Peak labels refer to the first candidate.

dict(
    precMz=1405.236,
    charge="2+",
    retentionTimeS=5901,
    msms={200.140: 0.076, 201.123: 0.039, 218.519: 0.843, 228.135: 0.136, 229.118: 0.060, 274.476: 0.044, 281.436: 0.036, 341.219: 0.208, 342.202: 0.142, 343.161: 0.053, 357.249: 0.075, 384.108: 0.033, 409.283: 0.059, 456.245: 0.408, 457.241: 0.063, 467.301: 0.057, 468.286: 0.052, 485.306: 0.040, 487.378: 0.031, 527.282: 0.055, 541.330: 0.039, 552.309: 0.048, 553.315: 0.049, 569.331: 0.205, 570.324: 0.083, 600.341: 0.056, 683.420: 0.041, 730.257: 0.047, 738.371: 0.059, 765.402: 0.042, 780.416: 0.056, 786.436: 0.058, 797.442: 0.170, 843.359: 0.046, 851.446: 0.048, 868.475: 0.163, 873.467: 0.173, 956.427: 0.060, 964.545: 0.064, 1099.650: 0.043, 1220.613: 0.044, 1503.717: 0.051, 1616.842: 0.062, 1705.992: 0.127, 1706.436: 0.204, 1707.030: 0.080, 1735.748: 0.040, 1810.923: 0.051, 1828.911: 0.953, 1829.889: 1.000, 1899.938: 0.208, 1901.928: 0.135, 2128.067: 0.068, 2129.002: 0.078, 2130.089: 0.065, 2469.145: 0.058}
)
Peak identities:
- 200.140: a2
- 201.123: internal-LS
- 228.135: b2
- 229.118: internal-ID
- 341.219: b3
- 342.202: internal-LID
- 343.161: internal-VDQ
- 357.249: y3
- 456.245: b4
- 467.301: y4-18
- 468.286: y4-17
- 485.306: y4
- 552.309: b5-17
- 569.331: b5
- 600.341: y5
- 780.416: b7-17
- 786.436: y7
- 797.442: b7
- 873.467: y8
- 964.545: b9-17
- 1099.650: y10
- 1503.717: y13
- 1616.842: y14
- 1810.923: y16-18
- 1828.911: y16
- 1899.938: y17
- 2128.067: y19
Possible sequences:
1) NLIDLIDLAPDLC(cam)EDLLSSVDQPLK (99%)
Modified residues: carbamidomethylation on C13
Share of listed intensity explained: 50%
Bonds covered: 16 of 24
Protein: F-actin-capping protein subunit beta (cpb, P48603)
Location: 24-48
Measured neutral mass: 2808.457 Da
Residues the ladder does not order: N1-L2, P10-D11, C13-D15, S19-V20, P23-K25

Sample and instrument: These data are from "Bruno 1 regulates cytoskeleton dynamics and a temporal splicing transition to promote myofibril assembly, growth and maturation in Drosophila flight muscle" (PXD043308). Sample organism: Drosophila melanogaster. Sample details: material: flight muscle. The protease used was trypsin. MS2 spectra: HCD, acquired on Q Exactive HF.